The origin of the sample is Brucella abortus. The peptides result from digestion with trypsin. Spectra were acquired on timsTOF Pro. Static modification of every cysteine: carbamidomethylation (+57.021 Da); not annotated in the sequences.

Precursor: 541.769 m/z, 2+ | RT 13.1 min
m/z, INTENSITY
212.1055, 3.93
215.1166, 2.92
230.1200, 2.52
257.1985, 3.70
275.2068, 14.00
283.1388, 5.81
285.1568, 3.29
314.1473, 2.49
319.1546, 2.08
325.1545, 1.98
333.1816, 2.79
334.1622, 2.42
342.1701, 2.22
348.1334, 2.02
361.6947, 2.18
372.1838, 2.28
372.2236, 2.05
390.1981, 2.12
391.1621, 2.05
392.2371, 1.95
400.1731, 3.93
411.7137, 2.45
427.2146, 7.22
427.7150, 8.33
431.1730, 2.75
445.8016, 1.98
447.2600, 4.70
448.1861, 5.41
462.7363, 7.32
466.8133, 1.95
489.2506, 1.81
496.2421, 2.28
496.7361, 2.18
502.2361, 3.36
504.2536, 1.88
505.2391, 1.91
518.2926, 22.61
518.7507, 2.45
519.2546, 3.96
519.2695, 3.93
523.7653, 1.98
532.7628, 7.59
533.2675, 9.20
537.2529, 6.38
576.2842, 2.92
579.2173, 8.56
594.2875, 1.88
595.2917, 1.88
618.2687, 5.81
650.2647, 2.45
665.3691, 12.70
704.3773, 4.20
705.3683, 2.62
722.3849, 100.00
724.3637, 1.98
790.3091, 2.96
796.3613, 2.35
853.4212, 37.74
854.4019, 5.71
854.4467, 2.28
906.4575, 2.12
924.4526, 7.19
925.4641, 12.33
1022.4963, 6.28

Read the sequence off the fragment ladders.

The uncharged mass of the precursor at m/z 541.769 (2+) is 1081.523 Da.

y ladder as read from the C-terminus, with water plus a proton (19.018) as the base:
y2 275.2068: +256.1890 = a mass that would fit K + K
y4 447.2600: +172.0532 = a gap that fits D + G (order open)
y5 518.2926: +71.0326 = A
y6 665.3691: +147.0765 = F
y7 722.3849: +57.0158 = G
y8 853.4212: +131.0363 = M
y9 924.4526: +71.0314 = A
The last y ion falls 158.08 short of MH+, which corresponds to a gap that fits A + S, or G + T (order open)

That gives [gap 158.08]AMGFA[gap 172.0532][gap 256.1890]; these steps do not settle the rest.

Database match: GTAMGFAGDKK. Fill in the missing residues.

GT weighs 158.069, for the gap of 158.08.
GD weighs 172.048, for the gap of 172.0532.
KK weighs 256.190, for the gap of 256.1890.
The peptide's calculated mass is 1081.523 Da.

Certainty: near certain
Fragment matches:
y2: 275.2068
y4: 447.2600
y5: 518.2926
y6: 665.3691
y6^2: 333.1816
y7: 722.3849
y7^2: 361.6947
y8: 853.4212
y8^2: 427.2146
y9: 924.4526
y9^2: 462.7363
y2-H2O: 257.1985
y3-H2O: 372.2236
y7-H2O: 704.3773
y7-NH3: 705.3683
y9-H2O: 906.4575
y10-H2O^2: 504.2536
b3-H2O: 212.1055
b7-H2O: 618.2687
b9-H2O: 790.3091
p-H2O^2: 532.7628
internal-FAGD: 391.1621
p-H2O^2+i: 533.2675